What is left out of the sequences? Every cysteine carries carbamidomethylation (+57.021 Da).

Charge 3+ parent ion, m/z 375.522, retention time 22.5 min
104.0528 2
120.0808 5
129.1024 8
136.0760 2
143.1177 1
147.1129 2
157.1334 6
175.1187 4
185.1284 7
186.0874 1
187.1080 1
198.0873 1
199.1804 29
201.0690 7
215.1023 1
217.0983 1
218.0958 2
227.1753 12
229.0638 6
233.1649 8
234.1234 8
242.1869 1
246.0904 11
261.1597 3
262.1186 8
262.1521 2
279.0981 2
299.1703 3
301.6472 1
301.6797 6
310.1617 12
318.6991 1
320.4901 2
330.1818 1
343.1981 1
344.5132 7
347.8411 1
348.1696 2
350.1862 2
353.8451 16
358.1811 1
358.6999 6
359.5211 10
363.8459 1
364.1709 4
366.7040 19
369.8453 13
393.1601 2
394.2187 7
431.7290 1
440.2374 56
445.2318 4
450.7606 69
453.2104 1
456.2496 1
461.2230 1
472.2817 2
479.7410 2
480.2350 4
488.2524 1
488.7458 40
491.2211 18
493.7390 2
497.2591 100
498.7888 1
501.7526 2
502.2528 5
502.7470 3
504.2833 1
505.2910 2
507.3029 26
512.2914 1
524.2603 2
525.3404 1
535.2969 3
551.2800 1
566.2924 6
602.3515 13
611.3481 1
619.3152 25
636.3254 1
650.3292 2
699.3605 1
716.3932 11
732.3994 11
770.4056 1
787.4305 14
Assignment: MNFIKDNSR
Conf.: 0.99
Modified residues: none | Explained intensity: 52%
Marked peaks: 104.05 = imm. M, 120.08 = imm. F, 175.12 = y1, 218.10 = a2, 229.06 = b2-NH3, 233.16 = int FI-CO, 234.12 = int NF-CO, 242.19 = int IK, 246.09 = b2, 261.16 = int FI, 262.12 = int NF, 262.15 = y2, 301.65 = y5-NH3++, 310.16 = y5++, 358.18 = y3-H2O, 366.70 = y6++, 369.85 = precursor-NH3+++, 393.16 = b3, 431.73 = y7-NH3++, 440.24 = y7++, 488.25 = y8-H2O++, 488.75 = y8-NH3++, 491.22 = y4, 497.26 = y8++, 504.28 = int FIKD, 619.32 = y5, 732.40 = y6

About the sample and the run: Conditions of this sample: run type: standard. Fragmentation mode: HCD. These are synthetic peptides, not a digest.